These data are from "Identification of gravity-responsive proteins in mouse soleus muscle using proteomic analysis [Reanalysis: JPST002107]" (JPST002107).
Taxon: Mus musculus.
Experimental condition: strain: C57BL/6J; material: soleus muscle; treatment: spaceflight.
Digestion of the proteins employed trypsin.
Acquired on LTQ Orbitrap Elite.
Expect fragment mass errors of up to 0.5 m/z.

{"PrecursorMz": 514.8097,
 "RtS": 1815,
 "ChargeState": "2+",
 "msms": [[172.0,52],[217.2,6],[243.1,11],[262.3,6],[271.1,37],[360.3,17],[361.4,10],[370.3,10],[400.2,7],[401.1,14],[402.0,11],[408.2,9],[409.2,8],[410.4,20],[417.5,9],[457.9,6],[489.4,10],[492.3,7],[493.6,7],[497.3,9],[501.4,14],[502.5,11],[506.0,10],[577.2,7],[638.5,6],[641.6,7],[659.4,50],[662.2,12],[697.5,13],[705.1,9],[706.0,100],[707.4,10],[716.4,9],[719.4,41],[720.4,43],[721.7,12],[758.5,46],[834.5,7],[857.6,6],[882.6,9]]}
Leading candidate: [+57.0215]-GGVVGIKVDK (70%); none of these (30%)
Observed mass: 1027.605 Da
Identified fragments: 172.0 b2; 243.1 a3; 262.3 y2; 271.1 b3; 370.3 b4; 457.9 y9^2; 489.4 y4; 506.0 precursor-18^2; 641.6 y6-18; 659.4 y6; 758.5 y7; 857.6 y8; 882.6 b9